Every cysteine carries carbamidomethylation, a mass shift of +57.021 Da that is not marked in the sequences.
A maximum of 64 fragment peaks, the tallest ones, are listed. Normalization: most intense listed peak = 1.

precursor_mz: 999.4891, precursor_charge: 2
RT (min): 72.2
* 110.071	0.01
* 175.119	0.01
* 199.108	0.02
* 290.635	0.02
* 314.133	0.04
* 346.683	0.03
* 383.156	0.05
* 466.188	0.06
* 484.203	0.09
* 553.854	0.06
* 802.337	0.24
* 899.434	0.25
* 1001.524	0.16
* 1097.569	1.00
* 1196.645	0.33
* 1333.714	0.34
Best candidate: [Formyl]-GLDSTYHVVVNNFYVSR
Est. probability: 0.40
Could also be: none found
Peak annotations:
mz,ion
110.071,immonium H
175.119,y1
199.108,b2
314.133,b3
383.156,b4-H2O
484.203,b5-H2O
802.337,b7
899.434,y7
1097.569,y9
1196.645,y10
1333.714,y11

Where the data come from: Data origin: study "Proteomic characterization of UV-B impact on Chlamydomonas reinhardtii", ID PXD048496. organism=Chlamydomonas reinhardtii. Cells disrupted with glass beads; membrane-enriched pellet solubilized in SDS/Laemmli, stacked in NuPAGE gel, in-gel trypsin digestion; nanoLC-MS/MS on a C18 column with 120-min gradient, Q Exactive HF, label-free. Conditions of this sample: material: cells, membrane-enriched pellet; treatment: UV-B; time: 16 h; medium: High Salt Medium. The proteins underwent trypsin digestion. Measurements were performed with Q Exactive HF as the instrument.